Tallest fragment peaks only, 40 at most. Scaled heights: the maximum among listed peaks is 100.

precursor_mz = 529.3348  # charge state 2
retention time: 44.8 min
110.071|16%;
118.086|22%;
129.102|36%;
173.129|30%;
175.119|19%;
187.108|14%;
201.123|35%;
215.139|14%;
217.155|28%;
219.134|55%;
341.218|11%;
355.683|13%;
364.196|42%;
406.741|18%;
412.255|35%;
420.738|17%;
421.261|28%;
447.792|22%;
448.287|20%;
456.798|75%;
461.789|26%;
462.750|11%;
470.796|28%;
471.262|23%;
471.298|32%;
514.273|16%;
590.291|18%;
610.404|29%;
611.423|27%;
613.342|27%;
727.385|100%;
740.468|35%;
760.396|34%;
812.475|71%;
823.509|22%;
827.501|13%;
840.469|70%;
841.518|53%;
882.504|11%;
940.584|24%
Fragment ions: 118.086 [y1]; 217.155 [y2]; 412.255 [b7-H2O++]; 421.261 [b7++]; 461.789 [b8-H2O++]; 470.796 [b8++]; 471.298 [b8++ isotope]; 611.423 [b5]; 740.468 [b6]; 823.509 [b7-H2O]; 841.518 [b7]; 940.584 [b8]
Peptide call: KQKLIETVV [99%]
Formula: C48H88N12O14
Precursor error: +0.7 ppm
Share of listed intensity explained: 29%
Bond coverage: 4 of 8
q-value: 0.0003
Taxon: Homo sapiens
Neutral mass: 1056.655 Da
Order not shown by the fragments: K1-I5

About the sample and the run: The material is from Homo sapiens. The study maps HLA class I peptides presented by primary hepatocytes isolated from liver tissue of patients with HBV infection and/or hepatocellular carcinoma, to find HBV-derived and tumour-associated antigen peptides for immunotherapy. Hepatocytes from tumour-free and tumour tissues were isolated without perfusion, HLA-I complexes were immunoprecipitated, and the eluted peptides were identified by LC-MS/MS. Sample details: extract: HLA-I bound peptides (immunoprecipitation). The experiment did not involve protease digestion of the sample. The instrument in this experiment was Orbitrap Fusion Lumos; ions were fragmented by HCD.